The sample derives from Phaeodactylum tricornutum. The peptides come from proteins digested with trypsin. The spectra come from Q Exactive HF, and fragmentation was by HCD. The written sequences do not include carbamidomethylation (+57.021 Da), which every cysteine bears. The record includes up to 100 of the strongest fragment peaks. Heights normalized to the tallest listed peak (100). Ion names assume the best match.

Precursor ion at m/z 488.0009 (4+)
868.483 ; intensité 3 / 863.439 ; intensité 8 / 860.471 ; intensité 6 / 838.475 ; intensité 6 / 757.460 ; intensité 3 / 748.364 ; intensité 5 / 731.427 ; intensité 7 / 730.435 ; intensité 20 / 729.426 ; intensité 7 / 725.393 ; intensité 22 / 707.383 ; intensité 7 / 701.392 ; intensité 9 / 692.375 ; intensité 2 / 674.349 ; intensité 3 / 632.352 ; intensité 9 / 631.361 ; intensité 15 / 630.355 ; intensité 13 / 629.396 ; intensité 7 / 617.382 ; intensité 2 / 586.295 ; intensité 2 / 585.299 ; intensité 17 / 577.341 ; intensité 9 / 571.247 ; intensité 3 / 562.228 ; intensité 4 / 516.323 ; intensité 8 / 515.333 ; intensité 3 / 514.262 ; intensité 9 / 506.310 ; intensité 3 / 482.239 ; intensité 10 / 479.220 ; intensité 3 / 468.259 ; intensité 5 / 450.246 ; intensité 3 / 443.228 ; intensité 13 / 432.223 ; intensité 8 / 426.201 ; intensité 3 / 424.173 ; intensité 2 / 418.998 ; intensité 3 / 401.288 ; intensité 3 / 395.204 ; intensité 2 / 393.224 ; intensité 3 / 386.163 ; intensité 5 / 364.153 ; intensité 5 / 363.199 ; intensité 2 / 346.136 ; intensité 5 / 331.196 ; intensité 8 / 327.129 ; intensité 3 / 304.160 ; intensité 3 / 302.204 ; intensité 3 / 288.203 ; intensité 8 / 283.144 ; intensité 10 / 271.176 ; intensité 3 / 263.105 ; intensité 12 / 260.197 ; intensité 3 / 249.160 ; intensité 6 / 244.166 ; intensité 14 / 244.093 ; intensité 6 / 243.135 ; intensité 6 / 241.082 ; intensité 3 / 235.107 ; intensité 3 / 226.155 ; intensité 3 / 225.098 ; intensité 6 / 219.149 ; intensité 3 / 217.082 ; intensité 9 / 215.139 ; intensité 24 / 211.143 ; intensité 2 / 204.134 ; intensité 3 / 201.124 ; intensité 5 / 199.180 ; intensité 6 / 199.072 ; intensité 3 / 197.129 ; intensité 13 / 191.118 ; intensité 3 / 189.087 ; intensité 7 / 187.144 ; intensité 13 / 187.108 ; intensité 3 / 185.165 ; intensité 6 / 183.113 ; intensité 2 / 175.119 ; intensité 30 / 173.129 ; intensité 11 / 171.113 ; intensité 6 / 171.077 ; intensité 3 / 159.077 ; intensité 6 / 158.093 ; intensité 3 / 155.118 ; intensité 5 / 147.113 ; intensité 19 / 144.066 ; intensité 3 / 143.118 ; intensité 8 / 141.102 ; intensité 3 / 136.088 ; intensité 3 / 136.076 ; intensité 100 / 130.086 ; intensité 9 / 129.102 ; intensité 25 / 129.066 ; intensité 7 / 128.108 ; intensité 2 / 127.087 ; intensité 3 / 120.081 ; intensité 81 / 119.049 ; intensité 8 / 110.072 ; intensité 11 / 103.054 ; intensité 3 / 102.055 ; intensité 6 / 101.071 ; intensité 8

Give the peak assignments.
136.076 Imm-Y
120.081 Imm-F
129.102 y1-H2O+
725.393 y7+
147.113 y1+
585.299 b6+
244.166 y2+
443.228 b4+
110.072 Imm-H
130.086 y1-NH3+
514.262 b5+
331.196 y3+
101.071 Imm-Q
707.383 y7-H2O+
838.475 y8+
748.364 b7+
364.153 FDT internal
468.259 y4+
226.155 y2-H2O+
450.246 y4-H2O+
426.201 b4-NH3+
183.113 b2-NH3+
363.199 y7++
395.204 GTVH internal

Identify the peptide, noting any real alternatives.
{"KAQDAAYFDTLGTVHSPK": 0.99}

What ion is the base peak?
m/z 136.076 = Imm-Y; the immonium ion of tyrosine.

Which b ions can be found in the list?
b4, b5, b6 and b7.

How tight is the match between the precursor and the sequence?
The error is +2.8 ppm, given a calculated m/z of 487.9995.

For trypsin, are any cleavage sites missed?
Cleavage was missed after K1, for a total of 1.